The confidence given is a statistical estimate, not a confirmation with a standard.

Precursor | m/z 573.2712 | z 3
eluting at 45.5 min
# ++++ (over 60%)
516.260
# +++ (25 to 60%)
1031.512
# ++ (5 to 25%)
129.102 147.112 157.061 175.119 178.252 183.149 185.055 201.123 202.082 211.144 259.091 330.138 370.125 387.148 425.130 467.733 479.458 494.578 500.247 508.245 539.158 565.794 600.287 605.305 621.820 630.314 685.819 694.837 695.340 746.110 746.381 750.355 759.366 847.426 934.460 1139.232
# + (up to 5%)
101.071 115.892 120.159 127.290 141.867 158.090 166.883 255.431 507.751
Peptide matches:
1. SNQEEVPSTGEEQKR (0.99)
PTMs: none; Formula: C68H112N22O30; Calculated mass: 1716.7915 Da; Precursor mass error: +0.2 ppm; Cleavages seen: 9 of 14; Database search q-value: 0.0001; Stretches of unproven order: S1-N2, G10-K14
Assigned peaks: 101.071 immonium Q | 158.090 y1-NH3 | 175.119 y1 | 185.055 b2-NH3 | 202.082 b2 | 259.091 internal EE | 330.138 b3 | 387.148 internal QEE | 467.733 y8^2 | 507.751 y9-NH3^2 | 516.260 y9^2 | 565.794 y10^2 | 630.314 y11^2 | 694.837 y12^2 | 695.340 y12^2 13C | 746.381 y6 | 750.355 y13-NH3^2 | 847.426 y7 | 934.460 y8 | 1031.512 y9

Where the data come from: Recorded for this sample: organism: Saccharomyces cerevisiae. The proteins underwent trypsin digestion. Method used for fragmentation: HCD.